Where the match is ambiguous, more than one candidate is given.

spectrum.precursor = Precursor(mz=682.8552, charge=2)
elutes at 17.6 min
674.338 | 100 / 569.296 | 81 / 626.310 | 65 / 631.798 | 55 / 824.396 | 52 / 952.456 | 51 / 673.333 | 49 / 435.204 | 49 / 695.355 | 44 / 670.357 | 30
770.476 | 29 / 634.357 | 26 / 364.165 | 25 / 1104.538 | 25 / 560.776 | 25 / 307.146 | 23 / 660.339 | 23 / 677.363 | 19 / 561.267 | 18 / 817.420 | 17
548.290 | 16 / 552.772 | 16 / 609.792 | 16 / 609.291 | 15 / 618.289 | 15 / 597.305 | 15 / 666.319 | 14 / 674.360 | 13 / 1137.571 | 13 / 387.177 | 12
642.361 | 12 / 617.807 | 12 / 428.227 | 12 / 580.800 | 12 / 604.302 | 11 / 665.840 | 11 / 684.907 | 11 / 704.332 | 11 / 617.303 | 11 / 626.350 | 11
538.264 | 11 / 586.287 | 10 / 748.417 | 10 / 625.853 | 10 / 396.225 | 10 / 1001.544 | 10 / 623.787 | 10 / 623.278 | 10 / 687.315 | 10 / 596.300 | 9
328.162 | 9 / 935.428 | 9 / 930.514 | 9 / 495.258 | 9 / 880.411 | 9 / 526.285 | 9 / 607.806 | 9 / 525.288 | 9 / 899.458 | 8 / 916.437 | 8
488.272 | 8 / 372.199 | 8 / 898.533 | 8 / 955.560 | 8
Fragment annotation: 307.146 y2, 364.165 y3, 435.204 y4, 548.290 y5, 695.355 y6, 824.396 y7, 952.456 y8, 1137.571 y9, 569.296 y9(2+), 626.310 y10(2+), 670.357 b5, 817.420 b6, 930.514 b7, 1001.544 b8, 609.792 b10(2+), 935.428 y8-NH3, 560.776 y9-NH3(2+), 617.303 y10-H2O(2+), 617.807 y10-NH3(2+), 396.225 b3-NH3, 642.361 a5, 674.338 prec-NH3(2+), 428.227 internal NK[Carbamidomethyl]Q
Sequences that fit:
- LNK[Carbamidomethyl]QEFIAGC[Carbamidomethyl]K, fairly high
Modified residues: carbamidomethylation on K3 and carbamidomethylation on C10
Elemental formula: C59H97N17O18S
Explained intensity: 54%
Bonds covered: 10 of 10
Measured neutral mass: 1363.696 Da

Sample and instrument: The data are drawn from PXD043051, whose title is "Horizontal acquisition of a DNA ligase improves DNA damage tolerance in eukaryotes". organism=Adineta vaga. The proteins underwent trypsin digestion. Spectrometer: timsTOF Pro.